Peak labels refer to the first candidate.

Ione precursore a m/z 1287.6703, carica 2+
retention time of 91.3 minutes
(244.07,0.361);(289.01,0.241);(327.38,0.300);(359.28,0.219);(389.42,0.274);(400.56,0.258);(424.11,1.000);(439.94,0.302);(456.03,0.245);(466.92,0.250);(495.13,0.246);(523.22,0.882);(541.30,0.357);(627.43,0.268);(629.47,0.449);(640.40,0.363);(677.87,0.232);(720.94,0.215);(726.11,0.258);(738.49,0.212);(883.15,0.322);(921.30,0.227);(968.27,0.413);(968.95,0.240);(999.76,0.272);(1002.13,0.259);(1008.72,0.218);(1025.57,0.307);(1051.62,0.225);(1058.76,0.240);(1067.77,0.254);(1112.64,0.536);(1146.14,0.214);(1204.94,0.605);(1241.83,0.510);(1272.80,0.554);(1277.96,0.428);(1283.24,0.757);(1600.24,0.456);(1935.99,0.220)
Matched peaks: 244.07 [y2 +PK] | 629.47 [y6] | 999.76 [y10] | 1112.64 [y11 +L] | 1600.24 [y16] | 968.27 [y19++ +ATY] | 541.30 [b6] | 640.40 [b7 +V] | 1008.72 [y20-H2O++] | 424.11 [b5-H2O] | 523.22 [b6-H2O]
Top hit: [-17.0265]-QADGSVVATYGETTVLATVVAGKEPK (90%)
Monoisotopic mass: 2573.3225 Da
Precursor mass error: +1.4 ppm
Cleavages seen: 7 of 25
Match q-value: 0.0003
Protein's organism: Methylorubrum extorquens
Stretches of unproven order: Q1-V6, A8-Y10, G11-V15, A17-V20, A21-E24, P25-K26

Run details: The specimen is from Methylorubrum extorquens PA1. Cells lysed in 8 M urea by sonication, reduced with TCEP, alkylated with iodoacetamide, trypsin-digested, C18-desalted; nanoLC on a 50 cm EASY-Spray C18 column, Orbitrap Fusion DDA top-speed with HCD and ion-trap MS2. Sample details: strain: PA1; material: bacterial cells. The protease here was trypsin. Instrument: Orbitrap Fusion; fragmentation: HCD. Fragment tolerance: 0.5 m/z.